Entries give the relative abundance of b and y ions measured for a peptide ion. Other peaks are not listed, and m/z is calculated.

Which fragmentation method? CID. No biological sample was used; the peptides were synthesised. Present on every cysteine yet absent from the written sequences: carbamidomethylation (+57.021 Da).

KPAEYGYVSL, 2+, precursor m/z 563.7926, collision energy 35
219.134	43	y2
226.155	1	b2
297.192	1	b3
318.202	6	y3
405.195	1	b7^2
426.235	13	b4
454.729	6	b8^2
481.266	1	y4
498.245	26	b9^2
538.287	2	y5
589.298	5	b5
646.320	2	b6
701.350	8	y6
809.383	21	b7
830.393	1	y7
901.430	1	y8
908.451	100	b8
995.483	18	b9
998.483	1	y9

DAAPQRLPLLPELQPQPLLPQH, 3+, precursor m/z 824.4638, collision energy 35
258.108	1	b3
284.135	1	y2
304.182	1	y5^2
320.164	1	b6^2
352.708	1	y6^2
355.161	1	b4
376.706	1	b7^2
381.188	18	y3
416.737	1	y7^2
425.233	1	b8^2
465.264	24	y8^2
481.775	2	b9^2
483.220	1	b5
494.272	5	y4
529.293	3	y9^2
538.317	11	b10^2
585.835	2	y10^2
586.843	2	b11^2
607.356	1	y5
639.321	2	b6
650.356	1	y11^2
651.364	7	b12^2
698.883	29	y12^2
704.409	22	y6
707.906	17	b13^2
752.405	11	b7
755.425	6	y13^2
771.936	50	b14^2
832.468	1	y7
849.458	1	b8
860.493	8	y15^2
884.491	20	b16^2
917.035	1	y16^2
929.520	88	y8
933.018	1	b17^2
962.542	7	b9
989.560	13	b18^2
995.086	1	y17^2
1046.102	100	b19^2
1057.579	7	y9
1075.626	55	b10
1094.628	1	b20^2
1107.641	7	y19^2
1158.657	4	b21^2
1170.663	2	y10
1172.679	1	b11
1178.679	1	y21^2
1299.706	1	y11
1301.721	2	b12
1396.758	6	y12
1414.805	2	b13
1509.842	1	y13
1542.864	11	b14
1622.927	1	y14
1639.917	1	b15
1719.979	1	y15
1767.975	1	b16

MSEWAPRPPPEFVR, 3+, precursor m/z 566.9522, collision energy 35
175.119	1	y1
211.132	1	y3^2
219.080	6	b2
274.187	1	y2
324.179	1	y5^2
348.122	6	b3
372.706	1	y6^2
421.232	6	y7^2
421.256	6	y3
429.700	4	b7^2
478.226	1	b8^2
499.283	3	y8^2
526.753	3	b9^2
534.202	6	b4
547.809	60	y9^2
550.298	1	y4
583.327	34	y10^2
605.239	10	b5
639.800	1	b11^2
647.351	2	y5
676.367	75	y11^2
702.292	1	b6
713.335	1	b12^2
740.888	85	y12^2
744.404	1	y6
784.404	100	y13^2
841.457	4	y7
858.393	2	b7
955.445	1	b8
1052.498	1	b9
1149.551	1	b10
1278.594	1	b11

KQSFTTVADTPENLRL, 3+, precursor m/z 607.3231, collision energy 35
201.147	1	y3^2
246.134	1	b4^2
257.161	1	b2
258.169	1	y4^2
288.203	16	y2
344.193	1	b3
347.182	1	b6^2
371.216	57	y6^2
396.716	15	b7^2
401.287	7	y3
421.740	14	y7^2
432.235	16	b8^2
479.254	5	y8^2
489.748	10	b9^2
491.261	4	b4
514.772	6	y9^2
515.330	17	y4
540.272	92	b10^2
564.306	13	y10^2
592.309	6	b5
614.830	1	y11^2
644.373	13	y5
653.320	5	b12^2
665.354	2	y12^2
693.357	16	b6
710.341	5	b13^2
738.888	1	y13^2
741.425	100	y6
766.883	21	b14^2
782.404	1	y14^2
792.425	37	b7
842.473	10	y7
844.934	44	b15^2
863.462	26	b8
957.500	17	y8
978.489	9	b9
1028.537	7	y9
1079.537	22	b10
1127.605	1	y10

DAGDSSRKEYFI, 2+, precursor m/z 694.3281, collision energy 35
187.071	1	b2
244.093	2	b3
279.170	9	y2
345.146	1	b7^2
359.120	5	b4
409.194	1	b8^2
428.240	1	y6^2
442.234	2	y3
446.152	2	b5
471.756	1	y7^2
601.296	13	y10^2
628.781	20	b11^2
636.815	100	y11^2
689.285	1	b7
699.371	3	y5
817.380	14	b8
855.472	3	y6
942.504	5	y7
946.422	19	b9
1029.536	12	y8
1109.486	13	b10
1144.563	2	y9
1201.585	4	y10
1256.554	1	b11
1272.622	1	y11

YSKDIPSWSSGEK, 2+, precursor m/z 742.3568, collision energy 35
251.103	1	b2
276.155	1	y2
333.177	1	y3
347.164	1	y6^2
379.198	3	b3
390.680	1	y7^2
396.200	1	b7^2
420.209	2	y4
439.206	1	y8^2
489.240	1	b8^2
494.225	12	b4
507.241	4	y5
553.262	1	y10^2
576.272	1	b10^2
604.783	1	b11^2
607.309	42	b5
617.309	27	y11^2
660.825	9	y12^2
669.304	1	b12^2
693.320	2	y6
704.361	1	b6
780.352	3	y7
791.393	1	b7
877.405	100	y8
977.473	2	b8
990.489	17	y9
1064.505	1	b9
1105.516	22	y10
1151.537	1	b10
1208.558	1	b11
1233.611	1	y11
1320.643	1	y12
1337.601	2	b12